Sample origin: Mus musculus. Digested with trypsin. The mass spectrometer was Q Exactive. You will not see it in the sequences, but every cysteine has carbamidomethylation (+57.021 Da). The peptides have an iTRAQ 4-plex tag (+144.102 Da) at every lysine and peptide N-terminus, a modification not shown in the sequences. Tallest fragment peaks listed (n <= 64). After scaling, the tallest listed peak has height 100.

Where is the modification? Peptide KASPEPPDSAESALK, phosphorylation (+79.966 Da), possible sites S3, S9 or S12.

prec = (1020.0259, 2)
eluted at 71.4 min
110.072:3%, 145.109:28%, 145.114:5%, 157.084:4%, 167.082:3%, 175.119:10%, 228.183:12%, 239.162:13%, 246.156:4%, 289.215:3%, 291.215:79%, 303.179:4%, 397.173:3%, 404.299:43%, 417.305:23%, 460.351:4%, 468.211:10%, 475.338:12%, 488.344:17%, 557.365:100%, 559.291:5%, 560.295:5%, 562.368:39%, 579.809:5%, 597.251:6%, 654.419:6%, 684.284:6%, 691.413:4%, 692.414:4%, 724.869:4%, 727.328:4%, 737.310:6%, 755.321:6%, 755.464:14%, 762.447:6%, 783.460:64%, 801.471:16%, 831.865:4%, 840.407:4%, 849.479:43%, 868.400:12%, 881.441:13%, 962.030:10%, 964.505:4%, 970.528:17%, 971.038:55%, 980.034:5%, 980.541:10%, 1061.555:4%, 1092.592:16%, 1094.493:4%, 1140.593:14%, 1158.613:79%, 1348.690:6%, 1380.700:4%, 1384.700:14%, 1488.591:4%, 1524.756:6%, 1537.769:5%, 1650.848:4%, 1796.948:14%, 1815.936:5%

Assigned site S3: KAS(ph)PEPPDSAESALK. S3 fits y7 at 849.479, y10 at 1158.613 and y12 at 1384.700; the alternative, S9, fails to. Checked against y4 at 562.368, y7 at 849.479 and y10 at 1158.613: S3 fits, no fit for S12.

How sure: almost certain, 99%
Marked peaks: 145.11 is cleaved tag, 291.22 is y1, 397.17 is int. PPDS, 404.30 is y2, 417.31 is b1, 460.35 is a2, 468.21 is int. PPDSA, 475.34 is y3, 488.34 is b2, 557.37 is b3-H3PO4, 562.37 is y4, 579.81 is y10++, 597.25 is int. PPDSAE, 654.42 is b4-H3PO4, 691.41 is y5, 762.45 is y6, 783.46 is b5-H3PO4, 849.48 is y7, 881.44 is b5, 964.51 is y8, 971.04 is prec-H3PO4++, 1061.56 is y9, 1092.59 is b8-H3PO4, 1140.59 is y10-H2O, 1158.61 is y10, 1384.70 is y12, 1524.76 is y14-H3PO4, 1537.77 is b13-H3PO4, 1650.85 is b14-H3PO4